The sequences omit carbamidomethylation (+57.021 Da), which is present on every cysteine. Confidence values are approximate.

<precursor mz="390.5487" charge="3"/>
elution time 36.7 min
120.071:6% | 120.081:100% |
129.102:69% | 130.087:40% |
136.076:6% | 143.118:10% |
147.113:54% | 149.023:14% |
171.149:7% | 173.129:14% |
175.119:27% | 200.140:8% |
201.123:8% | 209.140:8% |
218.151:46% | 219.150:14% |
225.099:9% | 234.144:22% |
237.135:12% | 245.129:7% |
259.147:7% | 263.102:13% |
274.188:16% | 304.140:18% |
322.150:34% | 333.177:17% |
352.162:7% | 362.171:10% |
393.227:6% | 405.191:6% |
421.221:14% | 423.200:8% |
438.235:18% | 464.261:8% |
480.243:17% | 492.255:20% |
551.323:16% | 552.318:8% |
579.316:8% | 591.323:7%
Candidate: PSHVAVVFDAK
Assignment confidence: 99%
Calculated monoisotopic mass: 1168.6241 Da; Precursor mass error: +0.2 ppm; Source protein: DNA polymerase I (polA, B4EZ66); Species: Proteus mirabilis; Measured neutral mass: 1168.624 Da; Residues whose order the peaks leave open: P1-H3
Identified fragments:
imm F: 120.081
y1-H2O: 129.102
y1-NH3: 130.087
y1: 147.113
y2-H2O: 200.140
y2-NH3: 201.123
int(HV-CO): 209.140
y2: 218.151
int(SH): 225.099
int(HV): 237.135
int(FD): 263.102
b3-H2O: 304.140
b3: 322.150
y3: 333.177
int(VFD): 362.171
a4: 393.227
b4: 421.221
a5: 464.261
y4: 480.243
b5: 492.255
y5: 579.316
b6: 591.323

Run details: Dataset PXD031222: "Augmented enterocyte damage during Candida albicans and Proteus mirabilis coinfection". Species in the dataset: Candida albicans and Proteus mirabilis HI4320. Pellets were bead-beaten in SDS lysis buffer; supernatants were concentrated on C4 SPE. Proteins were reduced, alkylated, acetone-precipitated and digested with trypsin/LysC. Nano-LC on a 50 cm C18 column, positive ESI, Q Exactive HF data-dependent Top15 HCD, label-free. Conditions of this sample: strain: HI4320; medium: KBM cell culture medium; treatment: none (unconditioned medium); time: 5 h. Proteins were proteolysed with trypsin. The mass spectrometer used for acquisition was Q Exactive HF.